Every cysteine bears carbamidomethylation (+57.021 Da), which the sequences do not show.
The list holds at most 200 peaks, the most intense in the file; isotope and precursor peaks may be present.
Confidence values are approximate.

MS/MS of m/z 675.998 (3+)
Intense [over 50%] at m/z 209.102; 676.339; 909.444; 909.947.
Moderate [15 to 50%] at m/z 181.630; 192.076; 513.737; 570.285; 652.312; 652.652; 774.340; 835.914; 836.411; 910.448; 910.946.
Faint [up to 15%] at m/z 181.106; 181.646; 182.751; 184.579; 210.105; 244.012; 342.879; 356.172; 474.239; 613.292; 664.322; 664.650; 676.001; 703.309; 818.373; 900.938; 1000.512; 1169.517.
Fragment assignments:
474.239 y4
703.309 y6
774.340 y7
1000.512 y9
835.914 y15++
909.444 y16++
209.102 b2
356.172 b3
513.737 b9++
570.285 b10++
900.938 y16-NH3++
181.106 a2
676.001 precursor+++
210.105 b2 iso1
836.411 y15++ iso1
909.947 y16++ iso1
910.448 y16++ iso2
910.946 y16++ iso3
Hits:
1) AHFANDRVDIIANDQGNR: 90%
Modifications: none | Formula: C84H132N30O29 | Theoretical neutral mass: 2024.9776 Da | Share of listed intensity explained: 70% | Measured neutral mass: 2024.972 Da

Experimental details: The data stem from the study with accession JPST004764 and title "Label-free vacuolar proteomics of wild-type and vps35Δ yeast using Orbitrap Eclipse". The sample originates from Saccharomyces cerevisiae. The sample: strain: BY4741; material: isolated vacuoles; genotype: vps35 deletion; time: stationary phase. Peptides were generated by digestion with trypsin. The mass spectrometer used was Orbitrap Eclipse, with HCD as the fragmentation method.